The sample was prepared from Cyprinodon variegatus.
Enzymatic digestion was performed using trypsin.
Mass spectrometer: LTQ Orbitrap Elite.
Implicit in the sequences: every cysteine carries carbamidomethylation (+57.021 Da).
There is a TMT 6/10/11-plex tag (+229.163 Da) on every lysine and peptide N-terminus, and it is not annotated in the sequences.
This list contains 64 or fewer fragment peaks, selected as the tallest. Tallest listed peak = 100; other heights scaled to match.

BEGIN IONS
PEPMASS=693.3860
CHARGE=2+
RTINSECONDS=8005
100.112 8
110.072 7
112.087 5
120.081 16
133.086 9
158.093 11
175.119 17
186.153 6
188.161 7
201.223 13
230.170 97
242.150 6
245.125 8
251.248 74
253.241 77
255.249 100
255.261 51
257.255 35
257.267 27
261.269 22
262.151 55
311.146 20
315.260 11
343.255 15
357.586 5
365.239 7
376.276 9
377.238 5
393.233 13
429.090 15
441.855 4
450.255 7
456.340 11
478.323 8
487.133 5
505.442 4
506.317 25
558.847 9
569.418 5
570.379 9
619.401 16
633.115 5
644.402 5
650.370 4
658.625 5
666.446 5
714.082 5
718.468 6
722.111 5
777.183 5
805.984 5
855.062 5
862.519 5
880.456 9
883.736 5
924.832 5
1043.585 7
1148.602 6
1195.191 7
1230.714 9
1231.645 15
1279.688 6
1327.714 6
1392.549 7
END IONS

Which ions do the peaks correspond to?
y1 +R: 175.119
y2 +S: 262.151
y8: 880.456
b1 +Y: 393.233
b2 +L: 506.317
b3 +L: 619.401
b4 +V: 718.468
b6 +SG: 862.519
y1-NH3: 158.093
y2-NH3: 245.125
a1: 365.239
a2: 478.323
R-NH3 immonium: 112.087
F immonium: 120.081
intact tag: 230.170

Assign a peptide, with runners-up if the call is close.
YLLVSGFDSR
Confidence: 99%
Next best: -

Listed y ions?
y1, y2 and y8.

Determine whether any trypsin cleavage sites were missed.
None present.

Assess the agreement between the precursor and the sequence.
The calculated value is m/z 693.3850, and the resulting error is +1.5 ppm.